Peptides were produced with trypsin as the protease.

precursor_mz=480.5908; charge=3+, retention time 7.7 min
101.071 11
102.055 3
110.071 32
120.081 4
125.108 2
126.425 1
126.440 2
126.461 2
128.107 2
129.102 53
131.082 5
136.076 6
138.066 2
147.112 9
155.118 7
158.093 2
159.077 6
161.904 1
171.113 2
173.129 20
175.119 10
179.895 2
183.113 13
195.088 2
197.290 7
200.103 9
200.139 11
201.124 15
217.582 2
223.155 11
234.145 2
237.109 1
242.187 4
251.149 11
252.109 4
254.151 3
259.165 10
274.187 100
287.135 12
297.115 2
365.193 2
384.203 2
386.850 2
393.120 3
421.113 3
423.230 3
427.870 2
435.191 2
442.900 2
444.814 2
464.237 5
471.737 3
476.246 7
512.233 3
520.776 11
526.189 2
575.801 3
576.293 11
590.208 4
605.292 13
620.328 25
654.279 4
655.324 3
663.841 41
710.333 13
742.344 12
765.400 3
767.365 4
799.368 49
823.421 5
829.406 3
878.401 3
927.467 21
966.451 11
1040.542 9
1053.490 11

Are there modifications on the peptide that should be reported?
No, none to report.

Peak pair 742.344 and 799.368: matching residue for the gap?
Gap 57.024: glycine (G), residue mass 57.021.

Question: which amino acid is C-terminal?
R, that is, arginine.

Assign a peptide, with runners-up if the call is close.
LSAQLKGHESDVR
Est. probability: 0.99

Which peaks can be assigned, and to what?
ion	m/z
y2+	274.187
y7+	799.368
y12++	663.841
Imm-H	110.071
y11++	620.328
y8+	927.467
a2+	173.129
b2+	201.124
b2-H2O+	183.113
y5+	605.292
y6+	742.344
internal SAQ	287.135
Imm-Q	101.071
y10-NH3++	576.293
y9++	520.776
y1+	175.119
internal AQ	200.103
y9+	1040.542
y4+	476.246
internal SA	159.077
internal SA-CO	131.082
y8++	464.237
internal LK	242.187
Imm-E	102.055
y10-H2O++	575.801
b3-H2O+	254.151
y12-NH3++	655.324
internal GH	195.088
y1-NH3+	158.093

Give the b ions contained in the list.
b2.

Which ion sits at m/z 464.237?
Assignment for m/z 464.237: y8++, i.e. the last 8 residues (KGHESDVR), charge 2+.

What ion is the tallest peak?
The ion y2+ gives the peak at m/z 274.187; it corresponds to the last 2 residues (VR), charge 1+.